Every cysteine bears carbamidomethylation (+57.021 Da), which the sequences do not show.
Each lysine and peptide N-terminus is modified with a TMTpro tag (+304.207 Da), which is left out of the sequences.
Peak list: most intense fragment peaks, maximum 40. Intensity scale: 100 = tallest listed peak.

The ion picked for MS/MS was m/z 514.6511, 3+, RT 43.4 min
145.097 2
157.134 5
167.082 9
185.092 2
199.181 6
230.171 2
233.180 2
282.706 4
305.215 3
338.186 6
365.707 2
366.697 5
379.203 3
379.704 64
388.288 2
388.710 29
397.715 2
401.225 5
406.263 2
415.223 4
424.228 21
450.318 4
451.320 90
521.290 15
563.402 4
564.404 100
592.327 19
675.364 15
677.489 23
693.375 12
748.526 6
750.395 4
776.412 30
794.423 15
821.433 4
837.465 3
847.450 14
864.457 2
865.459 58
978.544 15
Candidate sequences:
#1 TDATTAIIK, near certain
Mods: only the fixed ones; Formula: C56[13C]14H122N12[15N]4O21; Calculated mass: 1540.9322 Da; Precursor error: -0.4 ppm; Explained intensity: 69%; Bonds covered: 8 of 8; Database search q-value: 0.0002; From protein: E3 ubiquitin-protein ligase HUWE1 (Huwe1, Q7TMY8); Protein positions: 675-683; Taxon: Mus musculus; Residues whose order the peaks leave open: none
Matched peaks:
282.706 → y2^2+
305.215 → intact tag
406.263 → b1
451.320 → y1
521.290 → b2
564.404 → y2
592.327 → b3
675.364 → b4-H2O
677.489 → y3
693.375 → b4
748.526 → y4
776.412 → b5-H2O
794.423 → b5
837.465 → a6
847.450 → b6-H2O
865.459 → b6
978.544 → b7

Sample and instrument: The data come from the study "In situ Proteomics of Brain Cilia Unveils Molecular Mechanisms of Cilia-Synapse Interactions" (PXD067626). Sample: Mus musculus. Experimental condition: extract: streptavidin-enriched biotinylated proteins; fraction: fraction 6. The enzyme used for digestion was trypsin. For these spectra the fragmentation method was HCD.